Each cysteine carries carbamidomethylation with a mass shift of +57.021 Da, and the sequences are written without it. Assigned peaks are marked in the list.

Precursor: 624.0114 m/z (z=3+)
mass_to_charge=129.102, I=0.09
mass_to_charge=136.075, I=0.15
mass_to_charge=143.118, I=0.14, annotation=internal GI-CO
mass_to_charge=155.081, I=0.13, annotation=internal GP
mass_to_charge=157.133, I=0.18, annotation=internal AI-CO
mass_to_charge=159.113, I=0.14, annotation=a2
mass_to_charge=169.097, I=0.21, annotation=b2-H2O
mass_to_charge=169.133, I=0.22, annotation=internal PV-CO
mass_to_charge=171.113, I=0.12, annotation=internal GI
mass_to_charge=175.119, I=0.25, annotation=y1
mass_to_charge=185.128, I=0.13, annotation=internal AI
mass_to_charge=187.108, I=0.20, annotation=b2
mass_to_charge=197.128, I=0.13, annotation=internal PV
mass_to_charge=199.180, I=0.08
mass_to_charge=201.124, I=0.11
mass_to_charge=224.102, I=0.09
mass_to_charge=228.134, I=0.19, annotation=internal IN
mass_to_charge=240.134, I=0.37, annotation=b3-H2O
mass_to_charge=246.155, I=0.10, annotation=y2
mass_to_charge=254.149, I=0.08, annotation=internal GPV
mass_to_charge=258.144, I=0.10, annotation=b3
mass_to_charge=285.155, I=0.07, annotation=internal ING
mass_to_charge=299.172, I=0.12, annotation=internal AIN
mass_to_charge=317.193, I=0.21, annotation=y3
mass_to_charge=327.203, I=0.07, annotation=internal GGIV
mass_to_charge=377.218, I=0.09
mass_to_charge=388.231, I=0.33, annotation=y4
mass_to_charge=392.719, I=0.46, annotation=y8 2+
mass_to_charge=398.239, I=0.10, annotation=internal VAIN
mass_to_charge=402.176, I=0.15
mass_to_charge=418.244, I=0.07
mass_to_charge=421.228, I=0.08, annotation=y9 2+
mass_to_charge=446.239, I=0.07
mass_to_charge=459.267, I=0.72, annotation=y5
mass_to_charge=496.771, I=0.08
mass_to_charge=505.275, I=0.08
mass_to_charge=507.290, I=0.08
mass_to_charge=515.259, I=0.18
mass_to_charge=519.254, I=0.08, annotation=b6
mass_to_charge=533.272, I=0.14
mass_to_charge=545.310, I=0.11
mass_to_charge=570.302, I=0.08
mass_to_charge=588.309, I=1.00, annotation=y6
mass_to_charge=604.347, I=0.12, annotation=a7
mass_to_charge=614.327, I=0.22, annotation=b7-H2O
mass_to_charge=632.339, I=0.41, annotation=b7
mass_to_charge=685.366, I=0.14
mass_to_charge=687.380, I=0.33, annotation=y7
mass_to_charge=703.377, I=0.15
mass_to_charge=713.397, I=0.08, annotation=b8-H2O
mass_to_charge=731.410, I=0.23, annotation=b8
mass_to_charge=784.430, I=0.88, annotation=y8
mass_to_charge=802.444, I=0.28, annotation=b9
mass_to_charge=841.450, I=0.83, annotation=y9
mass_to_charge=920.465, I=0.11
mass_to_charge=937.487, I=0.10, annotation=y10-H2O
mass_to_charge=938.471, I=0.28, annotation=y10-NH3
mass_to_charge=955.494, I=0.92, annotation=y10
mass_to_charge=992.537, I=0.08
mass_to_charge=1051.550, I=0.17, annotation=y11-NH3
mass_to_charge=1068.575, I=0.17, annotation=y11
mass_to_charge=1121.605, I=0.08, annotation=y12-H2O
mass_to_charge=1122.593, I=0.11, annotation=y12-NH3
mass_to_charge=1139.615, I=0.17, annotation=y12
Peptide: VSAFGGIVAINGPVEAAAAR
Confidence in the match: almost certain, 99%
Also possible: none found
Modifications: none
Molecular formula: C83H136N24O25
Precursor mass error: +0.8 ppm
Explained intensity: 84%
Cleavages seen: 16 of 19
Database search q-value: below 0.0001
Measured neutral mass: 1869.012 Da

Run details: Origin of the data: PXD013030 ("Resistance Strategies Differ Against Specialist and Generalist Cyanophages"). Recorded for this sample: organism: Synechococcus; treatment: cyanophage infection. Proteins were cut into peptides with trypsin. Mass spectrometer: Q Exactive. Fragmentation method: HCD.